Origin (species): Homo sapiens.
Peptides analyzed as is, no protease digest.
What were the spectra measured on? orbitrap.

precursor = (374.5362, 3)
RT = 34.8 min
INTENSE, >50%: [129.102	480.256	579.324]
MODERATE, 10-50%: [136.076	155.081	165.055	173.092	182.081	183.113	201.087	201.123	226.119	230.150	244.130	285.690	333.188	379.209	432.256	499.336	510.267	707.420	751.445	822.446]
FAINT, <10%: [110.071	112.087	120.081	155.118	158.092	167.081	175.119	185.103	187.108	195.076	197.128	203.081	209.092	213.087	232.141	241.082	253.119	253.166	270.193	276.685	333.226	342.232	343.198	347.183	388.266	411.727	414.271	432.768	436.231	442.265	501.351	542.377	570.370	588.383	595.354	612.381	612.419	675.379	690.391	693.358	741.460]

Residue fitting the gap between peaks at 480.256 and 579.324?
Difference 99.068, in line with valine (V) (residue mass 99.068).

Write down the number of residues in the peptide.
10 residues long.

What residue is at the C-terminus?
Phenylalanine (F)

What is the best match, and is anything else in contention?
AEVDKVTGRF
Confidence: 99%

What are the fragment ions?
112.09 imm(R-NH3), 120.08 imm(F), 173.09 a2, 201.09 b2, 343.20 internal-VDK, 379.21 y3, 411.73 y7^2, 442.27 internal-VDKV, 480.26 y4, 579.32 y5, 690.39 y6-NH3, 707.42 y6, 822.45 y7

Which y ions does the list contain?
y3, y4, y5, y6 and y7.

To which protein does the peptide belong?
Small ribosomal subunit protein eS21 (RPS21, P63220), residues 37 to 46.